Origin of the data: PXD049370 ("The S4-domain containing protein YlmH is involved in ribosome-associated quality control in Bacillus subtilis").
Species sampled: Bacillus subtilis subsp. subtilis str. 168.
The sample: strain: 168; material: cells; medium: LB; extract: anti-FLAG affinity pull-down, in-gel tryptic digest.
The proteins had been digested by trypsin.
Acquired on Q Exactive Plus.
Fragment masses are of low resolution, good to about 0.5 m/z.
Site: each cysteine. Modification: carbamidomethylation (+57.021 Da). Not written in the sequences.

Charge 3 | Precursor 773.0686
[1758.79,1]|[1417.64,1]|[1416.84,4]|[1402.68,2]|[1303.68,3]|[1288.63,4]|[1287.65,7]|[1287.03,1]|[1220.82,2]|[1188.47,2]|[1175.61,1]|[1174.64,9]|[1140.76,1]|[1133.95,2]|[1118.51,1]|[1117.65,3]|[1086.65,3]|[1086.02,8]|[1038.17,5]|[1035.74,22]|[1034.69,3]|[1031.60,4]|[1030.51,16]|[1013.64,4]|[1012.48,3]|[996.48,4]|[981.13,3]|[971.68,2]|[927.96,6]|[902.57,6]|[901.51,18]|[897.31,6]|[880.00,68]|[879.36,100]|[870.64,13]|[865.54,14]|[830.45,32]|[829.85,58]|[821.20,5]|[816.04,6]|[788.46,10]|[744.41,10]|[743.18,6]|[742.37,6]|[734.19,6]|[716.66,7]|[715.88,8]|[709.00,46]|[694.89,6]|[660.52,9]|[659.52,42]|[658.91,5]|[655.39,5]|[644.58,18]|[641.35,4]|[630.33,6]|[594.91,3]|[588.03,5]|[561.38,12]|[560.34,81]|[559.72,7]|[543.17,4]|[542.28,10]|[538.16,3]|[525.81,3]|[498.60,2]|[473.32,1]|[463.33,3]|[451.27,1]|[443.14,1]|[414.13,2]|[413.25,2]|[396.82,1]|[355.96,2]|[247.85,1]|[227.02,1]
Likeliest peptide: SHPVEIVPEEGIEIEVPSQTK, probability 99%
Calculated mass: 2316.1849 Da | Matched intensity: 69% | Bonds covered: 11 of 20 | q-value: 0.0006 | Observed mass: 2316.184 Da | Cleavage: one end was not made by the enzyme | Residues whose order the peaks leave open: S1-E10
Assignments: 463.33 = y4, 542.28 = y5-H2O, 543.17 = y5-H2O M+1, 560.34 = y5, 561.38 = y5 M+1, 588.03 = b11 2+, 641.35 = y6-H2O, 644.58 = b12 2+, 659.52 = y6, 660.52 = y6 M+1, 709.00 = b13 2+, 744.41 = b7-H2O or y20 3+, 788.46 = y7, 829.85 = b15 2+, 870.64 = b16-H2O 2+, 879.36 = b16 2+, 901.51 = y8, 902.57 = y8 M+1, 927.96 = b17 2+, 971.68 = b18 2+, 1012.48 = y9-H2O, 1013.64 = y9-NH3, 1030.51 = y9, 1031.60 = y9 M+1, 1035.74 = b19 2+, 1038.17 = y19-H2O 2+, 1086.02 = b20 2+, 1117.65 = b10, 1118.51 = b10 M+1, 1174.64 = b11, 1175.61 = b11 M+1, 1287.65 = b12, 1288.63 = b12 M+1, 1416.84 = b13, 1417.64 = b13 M+1